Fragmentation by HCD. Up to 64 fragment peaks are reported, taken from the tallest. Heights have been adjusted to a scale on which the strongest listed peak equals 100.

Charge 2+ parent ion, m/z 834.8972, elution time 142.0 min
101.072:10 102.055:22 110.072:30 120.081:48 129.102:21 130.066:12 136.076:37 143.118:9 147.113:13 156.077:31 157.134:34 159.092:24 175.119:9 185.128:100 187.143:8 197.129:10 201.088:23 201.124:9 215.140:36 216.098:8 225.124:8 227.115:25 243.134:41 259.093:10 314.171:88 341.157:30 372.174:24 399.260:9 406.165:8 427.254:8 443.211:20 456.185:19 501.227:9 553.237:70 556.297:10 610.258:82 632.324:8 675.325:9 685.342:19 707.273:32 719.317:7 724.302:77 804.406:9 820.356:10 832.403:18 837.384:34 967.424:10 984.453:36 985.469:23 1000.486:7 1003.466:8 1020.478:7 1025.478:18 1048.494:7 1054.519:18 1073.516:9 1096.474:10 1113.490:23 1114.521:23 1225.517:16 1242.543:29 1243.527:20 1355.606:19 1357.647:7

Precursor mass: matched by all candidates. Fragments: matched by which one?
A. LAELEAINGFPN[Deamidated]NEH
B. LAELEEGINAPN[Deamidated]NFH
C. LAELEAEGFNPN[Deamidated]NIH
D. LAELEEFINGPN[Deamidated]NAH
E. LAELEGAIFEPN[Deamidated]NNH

Answer D: LAELEEFINGPN[Deamidated]NAH. b and y ion matches: 8 for A, 10 for B, 8 for C, 17 for D and 8 for E.

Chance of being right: 0.95
Fragment matches: 156.08: y1, 227.12: y2, 341.16: y3, 456.19: y4, 553.24: y5, 610.26: y6, 724.30: y7, 837.38: y8, 984.45: y9, 1113.49: y10, 1242.54: y11, 185.13: b2, 314.17: b3, 427.25: b4, 556.30: b5, 685.34: b6, 832.40: b7, 707.27: y7-NH3, 820.36: y8-NH3, 967.42: y9-NH3, 1096.47: y10-NH3, 1225.52: y11-NH3, 157.13: a2, 399.26: a4, 201.09: AE internal, 215.14: EL-CO internal, 225.12: EL-H2O internal, 243.13: EL internal, 259.09: EE internal, 372.17: ELE internal, 443.21: AELE internal, 102.06: imm(E), 110.07: imm(H), 120.08: imm(F)